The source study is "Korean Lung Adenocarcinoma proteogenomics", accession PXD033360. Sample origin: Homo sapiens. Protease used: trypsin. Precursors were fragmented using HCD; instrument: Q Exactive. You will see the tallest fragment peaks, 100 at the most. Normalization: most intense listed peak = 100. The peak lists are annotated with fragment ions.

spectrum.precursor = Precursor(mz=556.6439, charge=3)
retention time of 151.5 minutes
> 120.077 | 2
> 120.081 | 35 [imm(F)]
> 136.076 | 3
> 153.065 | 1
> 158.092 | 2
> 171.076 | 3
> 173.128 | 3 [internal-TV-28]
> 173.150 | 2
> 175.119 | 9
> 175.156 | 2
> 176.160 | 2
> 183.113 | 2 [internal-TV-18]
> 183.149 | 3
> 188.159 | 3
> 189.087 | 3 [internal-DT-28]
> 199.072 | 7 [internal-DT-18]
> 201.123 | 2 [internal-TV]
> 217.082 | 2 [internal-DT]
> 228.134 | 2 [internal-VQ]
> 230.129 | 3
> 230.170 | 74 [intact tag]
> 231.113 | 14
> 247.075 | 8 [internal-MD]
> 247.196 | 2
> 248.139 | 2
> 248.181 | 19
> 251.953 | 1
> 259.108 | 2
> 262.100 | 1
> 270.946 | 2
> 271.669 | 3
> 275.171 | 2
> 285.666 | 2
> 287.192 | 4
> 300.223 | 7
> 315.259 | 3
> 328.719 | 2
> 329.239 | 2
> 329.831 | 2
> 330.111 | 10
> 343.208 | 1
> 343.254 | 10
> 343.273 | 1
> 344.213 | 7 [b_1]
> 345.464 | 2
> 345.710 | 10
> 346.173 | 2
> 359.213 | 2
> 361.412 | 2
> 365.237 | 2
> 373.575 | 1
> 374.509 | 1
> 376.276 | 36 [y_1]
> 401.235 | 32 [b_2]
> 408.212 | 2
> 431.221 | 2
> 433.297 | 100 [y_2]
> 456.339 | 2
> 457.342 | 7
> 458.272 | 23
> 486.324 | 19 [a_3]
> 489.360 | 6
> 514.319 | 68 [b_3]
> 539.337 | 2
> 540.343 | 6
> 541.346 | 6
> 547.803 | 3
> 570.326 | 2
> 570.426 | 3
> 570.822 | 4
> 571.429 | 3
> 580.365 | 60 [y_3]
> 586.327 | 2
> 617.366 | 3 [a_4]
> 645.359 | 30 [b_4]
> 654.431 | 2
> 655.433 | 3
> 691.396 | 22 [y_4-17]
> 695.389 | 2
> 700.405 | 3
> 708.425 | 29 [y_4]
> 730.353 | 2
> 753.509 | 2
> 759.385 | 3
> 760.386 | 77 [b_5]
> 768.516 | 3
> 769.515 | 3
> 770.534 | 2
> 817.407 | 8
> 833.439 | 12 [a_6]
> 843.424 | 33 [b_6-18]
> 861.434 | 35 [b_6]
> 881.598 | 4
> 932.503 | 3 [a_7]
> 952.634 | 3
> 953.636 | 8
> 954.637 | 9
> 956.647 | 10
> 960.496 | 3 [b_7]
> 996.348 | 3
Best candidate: (+229.16)-NGIMDTVQFGK(+229.16) (99%)
Modifications: a TMT 6/10/11-plex tag on the N-terminus and a TMT 6/10/11-plex tag on K11
Error: -1.2 ppm
Bonds covered: 10 of 10
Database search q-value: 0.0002
Observed mass: 1666.910 Da
Order not fixed by the main ion series: none